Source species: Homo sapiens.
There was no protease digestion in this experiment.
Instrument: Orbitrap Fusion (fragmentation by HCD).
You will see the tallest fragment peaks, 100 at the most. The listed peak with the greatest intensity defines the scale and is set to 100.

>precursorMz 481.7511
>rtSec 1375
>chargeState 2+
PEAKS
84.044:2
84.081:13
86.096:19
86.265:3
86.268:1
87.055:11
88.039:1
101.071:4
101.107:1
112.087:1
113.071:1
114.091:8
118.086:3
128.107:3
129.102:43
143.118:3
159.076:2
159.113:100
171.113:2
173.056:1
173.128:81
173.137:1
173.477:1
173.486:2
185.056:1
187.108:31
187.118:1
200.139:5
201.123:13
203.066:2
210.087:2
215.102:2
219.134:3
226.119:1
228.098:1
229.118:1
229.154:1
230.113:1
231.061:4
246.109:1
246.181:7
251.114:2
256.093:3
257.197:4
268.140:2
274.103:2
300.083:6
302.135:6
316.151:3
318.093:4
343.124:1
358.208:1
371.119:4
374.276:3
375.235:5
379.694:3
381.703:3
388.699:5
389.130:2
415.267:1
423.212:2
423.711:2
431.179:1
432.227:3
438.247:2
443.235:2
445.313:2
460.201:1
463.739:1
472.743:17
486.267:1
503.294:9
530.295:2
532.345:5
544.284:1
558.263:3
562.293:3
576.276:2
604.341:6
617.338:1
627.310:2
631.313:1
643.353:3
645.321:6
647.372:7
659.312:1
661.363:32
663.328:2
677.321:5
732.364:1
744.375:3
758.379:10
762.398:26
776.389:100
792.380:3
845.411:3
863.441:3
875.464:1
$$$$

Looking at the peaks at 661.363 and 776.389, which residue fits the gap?
Delta = 115.026; match: aspartate (D) (residue mass 115.027).

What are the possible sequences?
SVDGTQRTV
Confidence: 99%
Other candidates: none in contention

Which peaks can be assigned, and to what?
immonium Q-NH3 84.04
immonium D 88.04
immonium Q 101.07
immonium R-NH3 112.09
y1 118.09
internal GT 159.08
a2 159.11
internal DG 173.06
b2 187.11
y2-H2O 201.12
internal VD 215.10
y2 219.13
internal TQ 230.11
internal DGT-H2O 256.09
internal DGT 274.10
b3 302.14
y3-NH3 358.21
y3 375.24
y7-H2O++ 379.69
y7++ 388.70
b8++ 423.21
b8++ iso1 423.71
internal GTQR 443.24
b5 460.20
p-H2O++ 472.74
y4-NH3 486.27
y4 503.29
y5 604.34
y6-H2O 643.35
y6 661.36
y7-H2O 758.38
y7 776.39
b8 845.41
y8 875.46
Looks chimeric with: SLDDSAKKV, 2+, precursor 481.76. Ions: y2 246.18, b3 316.15, y3 374.28, b4 431.18, y4 445.31, y5 532.35, y6 647.37, y7 762.40